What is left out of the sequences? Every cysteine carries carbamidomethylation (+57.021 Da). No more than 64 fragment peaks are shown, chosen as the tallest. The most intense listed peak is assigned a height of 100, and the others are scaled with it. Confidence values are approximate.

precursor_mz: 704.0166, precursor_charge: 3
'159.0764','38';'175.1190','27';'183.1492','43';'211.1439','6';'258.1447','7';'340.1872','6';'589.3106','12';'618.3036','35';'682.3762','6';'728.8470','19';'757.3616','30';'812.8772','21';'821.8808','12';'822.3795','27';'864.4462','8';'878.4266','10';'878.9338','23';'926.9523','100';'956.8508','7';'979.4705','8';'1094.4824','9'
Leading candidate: TGVPIEGPHKDDQFWIDR (confident, 99%)
Mods: none
Calculated monoisotopic mass: 2109.0280 Da
Intensity explained: 86%
Cleavages seen: 11 of 17
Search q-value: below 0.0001
Protein: Zn-dependent hydrolase, glyoxalase II family (CCNA_01241, A0A0H3C7G9)
Taxon: Caulobacter vibrioides
Observed mass: 2109.028 Da
Stretches of unproven order: T1-G2, P8-K10, Q13-F14, W15-D17
Fragment assignments:
'159.0764','38' (b2);'175.1190','27' (y1);'183.1492','43' (internal PI-CO);'211.1439','6' (internal PI);'258.1447','7' (b3);'340.1872','6' (internal PIE);'589.3106','12' (y4);'618.3036','35' (y15^3);'682.3762','6' (unknown);'728.8470','19' (y11^2);'757.3616','30' (y12^2);'812.8772','21' (y13-H2O^2);'821.8808','12' (y13^2);'822.3795','27' (unknown);'864.4462','8' (y6);'878.4266','10' (y14^2);'878.9338','23' (unknown);'926.9523','100' (y15^2);'956.8508','7' (unknown);'979.4705','8' (y7);'1094.4824','9' (y8)

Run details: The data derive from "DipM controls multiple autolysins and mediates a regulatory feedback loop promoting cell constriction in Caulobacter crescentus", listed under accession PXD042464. Species sampled: Caulobacter vibrioides. Sample conditions: strain: NA1000 derivative; material: cells; extract: anti-FLAG co-immunoprecipitation after formaldehyde crosslinking. The protein sample was treated with trypsin for digestion. Acquisition details: instrument Q Exactive Plus, fragmentation HCD.